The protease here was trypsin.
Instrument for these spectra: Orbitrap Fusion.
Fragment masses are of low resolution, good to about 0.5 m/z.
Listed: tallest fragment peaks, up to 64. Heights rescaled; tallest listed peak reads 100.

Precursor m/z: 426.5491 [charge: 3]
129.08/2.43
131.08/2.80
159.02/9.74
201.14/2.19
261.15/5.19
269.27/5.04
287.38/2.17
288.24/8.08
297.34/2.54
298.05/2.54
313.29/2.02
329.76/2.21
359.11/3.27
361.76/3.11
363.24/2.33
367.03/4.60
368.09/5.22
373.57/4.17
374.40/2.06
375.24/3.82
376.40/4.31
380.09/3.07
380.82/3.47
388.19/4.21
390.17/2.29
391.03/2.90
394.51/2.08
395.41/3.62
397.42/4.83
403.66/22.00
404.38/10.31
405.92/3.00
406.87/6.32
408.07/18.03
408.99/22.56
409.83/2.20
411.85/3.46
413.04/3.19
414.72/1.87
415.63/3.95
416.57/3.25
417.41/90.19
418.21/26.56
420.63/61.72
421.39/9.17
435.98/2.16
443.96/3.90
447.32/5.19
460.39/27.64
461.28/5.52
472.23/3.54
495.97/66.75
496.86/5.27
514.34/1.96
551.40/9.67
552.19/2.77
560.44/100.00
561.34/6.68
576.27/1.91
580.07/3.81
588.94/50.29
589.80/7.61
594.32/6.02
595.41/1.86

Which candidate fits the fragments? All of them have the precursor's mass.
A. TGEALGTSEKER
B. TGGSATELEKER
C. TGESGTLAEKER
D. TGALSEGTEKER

Which one? A, TGEALGTSEKER. In terms of matched b and y ions, the counts are 12 for A, 6 for B, 9 for C and 5 for D.

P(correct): 99%
Identified fragments:
- b2, 159.02
- b3, 288.24
- y7(2+), 403.66
- prec-18(3+), 420.63
- y8(2+), 460.39
- b5, 472.23
- y9(2+), 495.97
- y10-18(2+), 551.40
- y10(2+), 560.44
- y11(2+), 588.94